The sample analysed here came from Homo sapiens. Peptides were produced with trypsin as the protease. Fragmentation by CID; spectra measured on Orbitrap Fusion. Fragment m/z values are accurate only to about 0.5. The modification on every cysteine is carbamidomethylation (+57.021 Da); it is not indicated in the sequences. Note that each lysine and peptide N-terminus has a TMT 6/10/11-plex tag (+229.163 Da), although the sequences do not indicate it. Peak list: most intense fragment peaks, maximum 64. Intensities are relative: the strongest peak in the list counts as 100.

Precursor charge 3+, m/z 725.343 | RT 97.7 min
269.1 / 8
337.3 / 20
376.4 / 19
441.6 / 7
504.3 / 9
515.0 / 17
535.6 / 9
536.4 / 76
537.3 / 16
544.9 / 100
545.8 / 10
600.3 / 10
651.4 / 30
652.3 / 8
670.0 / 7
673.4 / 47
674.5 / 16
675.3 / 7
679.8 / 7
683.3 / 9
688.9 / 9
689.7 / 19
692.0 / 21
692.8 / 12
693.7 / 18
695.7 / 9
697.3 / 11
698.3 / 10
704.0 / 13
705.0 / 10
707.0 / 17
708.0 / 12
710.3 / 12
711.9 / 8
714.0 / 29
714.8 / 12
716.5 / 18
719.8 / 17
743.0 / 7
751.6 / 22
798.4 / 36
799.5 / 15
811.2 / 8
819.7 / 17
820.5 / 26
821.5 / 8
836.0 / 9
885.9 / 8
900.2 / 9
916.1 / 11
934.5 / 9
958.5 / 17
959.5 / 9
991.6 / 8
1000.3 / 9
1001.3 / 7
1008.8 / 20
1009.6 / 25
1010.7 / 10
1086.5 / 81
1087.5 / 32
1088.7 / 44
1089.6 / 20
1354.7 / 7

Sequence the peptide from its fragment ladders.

The neutral mass is 2173.007 Da for the 3+ precursor at m/z 725.343.

With water plus a proton (19.018) as the starting point, the y ladder from the C-terminus reads:
y1 376.4: +357.4 = K(+229.16)
y2 536.4: +160.0 = C(+57.02)
y3 673.4: +137.0 = H
y4 820.5: +147.1 = F
y5 934.5: +114.0 = N
y6 991.6: +57.1 = G
y7 1088.7: +97.1 = P
Delta (MH+ - last y): 1085.3 = an unread stretch

b-ion series, N-terminus onward, starting at 1.007 (a proton):
b2 504.3: +503.3 = a gap consistent with C(+57.02) + N, or H + H, after taking off the terminal +229.16
b3 651.4: +147.1 = F
b4 798.4: +147.0 = F
b5 958.5: +160.1 = C(+57.02)
b6 1086.5: +128.0 = Q
b 1354.7: +268.2 = a gap consistent with H + M

The steps fix (503.3 Da)FFCQPGNFHCK, where a mass stands for residues that they leave open.

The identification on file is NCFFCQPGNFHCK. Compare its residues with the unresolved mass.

[+229.1629]-NC[+57.0215] weighs 503.237, for the gap of 503.3.
Its calculated mass is 2173.006 Da, and the precursor gives 2173.007.

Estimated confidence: confident, 99%
Peaks accounted for: {"337.3": "y3^2", "376.4": "y1", "504.3": "b2", "536.4": "y2", "537.3": "y2+i", "544.9": "y7^2", "651.4": "b3", "652.3": "b3+i", "673.4": "y3", "674.5": "y3+i", "679.8": "y9-H2O^2", "688.9": "y9^2", "719.8": "parent-H2O^3", "751.6": "b10^2", "798.4": "b4", "799.5": "b4+i", "820.5": "y4", "821.5": "y4+i", "836.0": "y11^2", "900.2": "b12^2", "916.1": "y12^2", "934.5": "y5", "958.5": "b5", "959.5": "b5+i", "991.6": "y6", "1086.5": "b6", "1087.5": "b6+i", "1088.7": "y7", "1089.6": "y7+i", "1354.7": "b9"}